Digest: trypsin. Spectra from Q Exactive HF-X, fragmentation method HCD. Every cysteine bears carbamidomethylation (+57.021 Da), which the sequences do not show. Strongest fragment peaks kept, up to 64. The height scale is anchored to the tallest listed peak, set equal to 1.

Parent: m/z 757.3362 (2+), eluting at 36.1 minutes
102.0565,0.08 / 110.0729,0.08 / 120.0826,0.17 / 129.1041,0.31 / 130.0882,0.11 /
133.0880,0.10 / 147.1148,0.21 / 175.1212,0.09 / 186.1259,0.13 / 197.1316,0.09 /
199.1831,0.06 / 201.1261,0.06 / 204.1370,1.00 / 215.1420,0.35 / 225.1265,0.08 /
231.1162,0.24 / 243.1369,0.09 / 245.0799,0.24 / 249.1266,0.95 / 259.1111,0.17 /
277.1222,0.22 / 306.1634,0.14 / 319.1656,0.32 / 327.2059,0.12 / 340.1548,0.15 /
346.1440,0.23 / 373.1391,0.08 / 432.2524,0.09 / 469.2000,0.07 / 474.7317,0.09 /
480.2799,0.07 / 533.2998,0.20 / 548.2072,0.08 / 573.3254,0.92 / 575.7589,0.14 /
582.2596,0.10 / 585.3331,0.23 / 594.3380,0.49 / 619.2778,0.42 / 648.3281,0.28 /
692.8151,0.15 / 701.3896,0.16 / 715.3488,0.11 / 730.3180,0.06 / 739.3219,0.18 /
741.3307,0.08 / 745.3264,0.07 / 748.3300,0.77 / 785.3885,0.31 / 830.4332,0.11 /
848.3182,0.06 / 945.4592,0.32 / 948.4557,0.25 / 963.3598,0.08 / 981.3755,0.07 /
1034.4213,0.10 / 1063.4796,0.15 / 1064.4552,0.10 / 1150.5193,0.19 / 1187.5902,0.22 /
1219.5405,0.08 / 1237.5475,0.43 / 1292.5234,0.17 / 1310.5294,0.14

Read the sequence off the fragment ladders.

The precursor is at m/z 757.3362, its charge is 2+, and its neutral mass is 1512.658 Da.

y series, C-terminal end first, starting from the mass of water plus a proton (19.018):
y1 147.1148: +128.0970 = K
y2 204.1370: +57.0222 = G
y3 319.1656: +115.0286 = D
y4 432.2524: +113.0868 = L/I
y5 533.2998: +101.0474 = T
y6 648.3281: +115.0283 = D
y7 785.3885: +137.0604 = H
y8 948.4557: +163.0672 = Y
y9 1063.4796: +115.0239 = D
y10 1150.5193: +87.0397 = S
y11 1237.5475: +87.0282 = S
Remaining mass between the last y ion and MH+: 276.12 = a gap that could be E + F

b series, read from the N-terminus, starting from a proton (1.007):
b2 277.1222: +276.1149 = a gap that could be E + F
b ion 981.3755: +704.2533 = a stretch of undetermined residues
b ion 1310.5294: +329.1539 = a stretch of undetermined residues
Spacing between the final b ion and MH+ minus water: 185.13 = a gap that could be G + K

That gives [276.1149 Da]SSDYHDTLDGK; these steps do not settle the rest. Each L may be isoleucine.

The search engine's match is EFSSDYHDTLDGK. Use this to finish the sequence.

EF weighs 276.111, for the gap of 276.1149.
Its calculated mass is 1512.637 Da, and the precursor gives 1512.658.

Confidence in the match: almost certain
What each peak is:
a1 102.06
Imm-H 110.07
Imm-F 120.08
y1-H2O 129.10
y1-NH3 130.09
y1 147.11
y2-H2O 186.13
TL-H2O internal 197.13
y2 204.14
TL internal 215.14
a2 249.13
b2-H2O 259.11
b2 277.12
y3 319.17
b3-H2O 346.14
y4 432.25
y8++ 474.73
y5 533.30
b5-H2O 548.21
y10++ 575.76
y11++ 619.28
y6 648.33
y12++ 692.82
precursor-H2O++ 748.33
y7 785.39
y8 948.46
b8-H2O 963.36
b8 981.38
y9 1063.48
y10 1150.52
y11-H2O 1219.54
y11 1237.55
b11-H2O 1292.52
b11 1310.53